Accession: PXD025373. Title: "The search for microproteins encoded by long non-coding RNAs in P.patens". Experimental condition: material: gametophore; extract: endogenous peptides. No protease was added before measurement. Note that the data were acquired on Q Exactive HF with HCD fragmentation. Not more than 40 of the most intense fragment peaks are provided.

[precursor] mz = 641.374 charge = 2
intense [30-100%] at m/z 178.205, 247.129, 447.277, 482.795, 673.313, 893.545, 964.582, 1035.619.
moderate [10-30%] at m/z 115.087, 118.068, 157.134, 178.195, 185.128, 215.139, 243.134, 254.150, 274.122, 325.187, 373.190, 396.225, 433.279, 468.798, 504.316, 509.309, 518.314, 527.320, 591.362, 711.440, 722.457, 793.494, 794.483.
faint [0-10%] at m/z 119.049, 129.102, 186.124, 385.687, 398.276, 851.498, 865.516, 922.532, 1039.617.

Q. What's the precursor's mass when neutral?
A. Computed: 1280.733 Da. Method: (m/z − 1.00728) × 2.

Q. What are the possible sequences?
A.
1. LEGKVLPGVAALD (very strong, 99%)

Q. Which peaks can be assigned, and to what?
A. {"157.134": "int(AL-CO)", "185.128": "int(AL)", "186.124": "int(GK)", "215.139": "a2", "243.134": "b2", "247.129": "y2", "254.150": "int(PGV)", "325.187": "int(PGVA)", "396.225": "int(PGVAA)", "398.276": "int(GKVL)", "447.277": "b9++", "482.795": "b10++", "509.309": "b5-H2O", "518.314": "b11++", "527.320": "b5", "794.483": "b8", "893.545": "b9", "964.582": "b10", "1035.619": "b11", "1039.617": "y11"}

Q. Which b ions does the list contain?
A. b2, b5, b8, b9, b10 and b11.